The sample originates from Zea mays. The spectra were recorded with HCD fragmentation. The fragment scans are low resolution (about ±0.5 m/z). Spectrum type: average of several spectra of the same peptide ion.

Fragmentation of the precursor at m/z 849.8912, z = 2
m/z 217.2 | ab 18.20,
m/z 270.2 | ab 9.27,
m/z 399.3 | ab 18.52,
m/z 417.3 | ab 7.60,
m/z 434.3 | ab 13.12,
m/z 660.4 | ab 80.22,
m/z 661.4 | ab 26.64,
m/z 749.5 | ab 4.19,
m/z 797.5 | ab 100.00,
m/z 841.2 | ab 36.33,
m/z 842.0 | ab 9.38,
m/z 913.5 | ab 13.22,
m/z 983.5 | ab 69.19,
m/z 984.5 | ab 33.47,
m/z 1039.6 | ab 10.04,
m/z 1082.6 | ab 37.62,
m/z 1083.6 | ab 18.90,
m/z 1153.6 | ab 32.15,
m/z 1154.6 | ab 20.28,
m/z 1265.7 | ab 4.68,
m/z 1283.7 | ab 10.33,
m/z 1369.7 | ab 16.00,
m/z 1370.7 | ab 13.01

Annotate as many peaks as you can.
{"y4": 434.3, "y6 +PE": 660.4, "y7 +H": 797.5, "y9 +AD": 983.5, "y10 +V": 1082.6, "y11 +A": 1153.6, "y13 +SE": 1369.7, "b2 +ES": 217.2, "b10": 1039.6, "b4-H2O": 399.3, "precursor-H2O^2+": 841.2, "y6 M+1": 661.4, "y9 M+1": 984.5, "y10 M+1": 1083.6, "y11 M+1": 1154.6, "y13 M+1": 1370.7}

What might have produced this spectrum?
ESLSEAVADHPEMAGR 99%

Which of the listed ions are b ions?
b2 and b10.

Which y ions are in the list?
y4, y6, y7, y9, y10, y11 and y13.